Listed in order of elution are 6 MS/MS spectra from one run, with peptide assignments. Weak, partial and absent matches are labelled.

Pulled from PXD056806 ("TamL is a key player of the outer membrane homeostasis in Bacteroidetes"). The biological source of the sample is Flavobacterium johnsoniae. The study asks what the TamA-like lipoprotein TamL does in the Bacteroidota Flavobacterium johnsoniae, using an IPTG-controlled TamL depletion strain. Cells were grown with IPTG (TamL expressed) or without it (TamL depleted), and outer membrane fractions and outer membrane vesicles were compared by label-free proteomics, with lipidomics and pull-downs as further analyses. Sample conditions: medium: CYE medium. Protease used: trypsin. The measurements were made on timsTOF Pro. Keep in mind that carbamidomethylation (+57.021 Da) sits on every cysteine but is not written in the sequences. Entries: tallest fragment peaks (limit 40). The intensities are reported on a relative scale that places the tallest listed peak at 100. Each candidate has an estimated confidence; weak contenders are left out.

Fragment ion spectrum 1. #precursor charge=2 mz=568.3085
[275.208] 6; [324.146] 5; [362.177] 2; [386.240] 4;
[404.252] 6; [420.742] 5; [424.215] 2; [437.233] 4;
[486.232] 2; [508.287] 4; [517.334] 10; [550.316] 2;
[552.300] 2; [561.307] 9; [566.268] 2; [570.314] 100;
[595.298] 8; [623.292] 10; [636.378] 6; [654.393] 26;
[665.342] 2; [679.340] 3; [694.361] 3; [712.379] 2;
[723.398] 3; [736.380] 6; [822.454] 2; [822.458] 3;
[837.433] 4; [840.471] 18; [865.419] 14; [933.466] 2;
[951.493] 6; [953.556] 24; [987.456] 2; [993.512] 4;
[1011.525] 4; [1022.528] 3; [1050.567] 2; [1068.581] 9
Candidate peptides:
  IANNSLVNYK - very likely, 90%
Elemental formula: C50H82N14O16
Error: -0.8 ppm
Share of listed intensity explained: 8%
Bond coverage: 6 of 9
Residues whose order the peaks leave open: L6-V7, N8-K10
Peak annotations: 951.493 y8+, 636.378 y5+, 837.433 y7+, 1022.528 y9+, 723.398 y6+, 933.466 y8-H2O+, 424.215 y3+

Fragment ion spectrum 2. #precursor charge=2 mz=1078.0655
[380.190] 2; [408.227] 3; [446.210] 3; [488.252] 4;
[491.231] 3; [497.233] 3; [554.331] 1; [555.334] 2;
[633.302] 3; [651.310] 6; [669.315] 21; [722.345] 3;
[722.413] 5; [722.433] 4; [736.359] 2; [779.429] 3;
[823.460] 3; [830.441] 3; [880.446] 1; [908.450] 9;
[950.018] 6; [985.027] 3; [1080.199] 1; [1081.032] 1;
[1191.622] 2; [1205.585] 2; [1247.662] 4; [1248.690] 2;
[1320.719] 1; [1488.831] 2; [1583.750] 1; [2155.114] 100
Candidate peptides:
  GEAPAATAPAAPAQQTPAPAAPAK - very likely, 90%
Elemental formula: C94H151N27O31
Error: +4.4 ppm
Share of listed intensity explained: 77%
Bond coverage: 8 of 23
Residues whose order the peaks leave open: G1-E2, A3-A6, P9-A11, P12-Q15, P17-A18, P19-K24
Peak annotations: 2155.114 precursor+, 669.315 b8+, 908.450 b11+, 651.310 b8-H2O+, 722.413 y8+, 1247.662 y13+, 779.429 y17++, 985.027 y22++, 823.460 y9+, 497.233 b6+, 1583.750 b18-H2O+, 880.446 a11+, 554.331 y6+

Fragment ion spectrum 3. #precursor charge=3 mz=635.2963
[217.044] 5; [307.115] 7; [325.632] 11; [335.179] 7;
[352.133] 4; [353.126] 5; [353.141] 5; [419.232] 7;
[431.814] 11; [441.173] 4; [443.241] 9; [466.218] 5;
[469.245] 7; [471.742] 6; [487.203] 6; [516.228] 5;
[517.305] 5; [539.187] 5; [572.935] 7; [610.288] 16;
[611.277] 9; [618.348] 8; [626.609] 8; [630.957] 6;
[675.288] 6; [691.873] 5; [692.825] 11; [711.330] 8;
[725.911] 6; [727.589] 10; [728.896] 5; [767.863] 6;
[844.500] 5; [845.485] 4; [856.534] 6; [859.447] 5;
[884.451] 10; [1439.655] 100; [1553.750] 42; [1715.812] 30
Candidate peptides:
  GMYIGYGYDHETTQLR - very likely, 90%
Elemental formula: C84H122N22O27S
Error: +5.3 ppm
Share of listed intensity explained: 44%
Bond coverage: 7 of 15
Residues whose order the peaks leave open: G1-M2, G5-Y6, G7-D9, H10-E11, T13-R16
Peak annotations: 1439.655 y12+, 1715.812 y14+, 610.288 y10++, 884.451 y7+, 618.348 y5+, 711.330 y12-H2O++, 767.863 y13-H2O++, 517.305 y4+, 352.133 b3+, 441.173 GYGY internal

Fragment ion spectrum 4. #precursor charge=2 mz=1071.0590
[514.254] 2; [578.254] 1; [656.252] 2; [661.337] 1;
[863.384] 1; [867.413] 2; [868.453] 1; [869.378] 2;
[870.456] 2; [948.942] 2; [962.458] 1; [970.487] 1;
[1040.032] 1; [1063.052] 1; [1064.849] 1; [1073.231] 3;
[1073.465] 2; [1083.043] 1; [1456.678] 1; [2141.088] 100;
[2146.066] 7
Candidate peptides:
  KMAQTTSDVPITPAGVYSFK - toss-up, 60%
  something unlisted - toss-up, 40%
Peak annotations: 2141.088 precursor+, 962.458 b9+, 661.337 b6+, 868.453 y8+, 863.384 b8+

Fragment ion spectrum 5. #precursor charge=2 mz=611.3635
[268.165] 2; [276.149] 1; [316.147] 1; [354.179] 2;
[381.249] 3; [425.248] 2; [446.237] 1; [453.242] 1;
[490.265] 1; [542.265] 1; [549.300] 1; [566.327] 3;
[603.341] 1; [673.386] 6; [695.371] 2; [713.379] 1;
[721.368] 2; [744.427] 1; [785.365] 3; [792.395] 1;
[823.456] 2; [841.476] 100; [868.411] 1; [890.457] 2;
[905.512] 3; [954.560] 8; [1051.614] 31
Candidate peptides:
  GIPLPAANVLEK - very likely, 90%
Elemental formula: C56H96N14O16
Error: -0.3 ppm
Share of listed intensity explained: 85%
Bond coverage: 5 of 11
Residues whose order the peaks leave open: G1-I2, A7-K12
Peak annotations: 841.476 y8+, 1051.614 y10+, 954.560 y9+, 673.386 y6+, 566.327 PAANVL internal, 381.249 b4+, 268.165 b3+, 354.179 PAAN internal, 744.427 y7+, 453.242 PAANV internal

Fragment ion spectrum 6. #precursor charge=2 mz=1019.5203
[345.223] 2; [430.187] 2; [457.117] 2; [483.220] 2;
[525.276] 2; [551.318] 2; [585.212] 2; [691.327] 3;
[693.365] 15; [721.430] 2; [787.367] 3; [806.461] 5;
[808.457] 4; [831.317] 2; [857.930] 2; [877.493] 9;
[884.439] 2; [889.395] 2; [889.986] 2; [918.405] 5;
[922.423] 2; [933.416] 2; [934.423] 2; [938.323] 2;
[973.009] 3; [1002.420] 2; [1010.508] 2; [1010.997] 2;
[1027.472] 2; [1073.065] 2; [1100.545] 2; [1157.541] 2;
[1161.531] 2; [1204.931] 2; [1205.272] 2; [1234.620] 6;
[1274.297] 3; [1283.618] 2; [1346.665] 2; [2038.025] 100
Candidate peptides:
  FNSLNDLDEIALGSGFGLR - very likely, 90%
Elemental formula: C90H140N24O30
Error: +4.6 ppm
Share of listed intensity explained: 69%
Bond coverage: 5 of 18
Residues whose order the peaks leave open: F1-L7, D8-I10, G13-F16, G17-R19
Peak annotations: 2038.025 precursor+, 693.365 y7+, 877.493 y9+, 1234.620 y12+, 806.461 y8+, 787.367 b7-NH3+, 345.223 y3+, 1010.508 precursor-H2O++, 1010.997 precursor-NH3++, 1161.531 b10+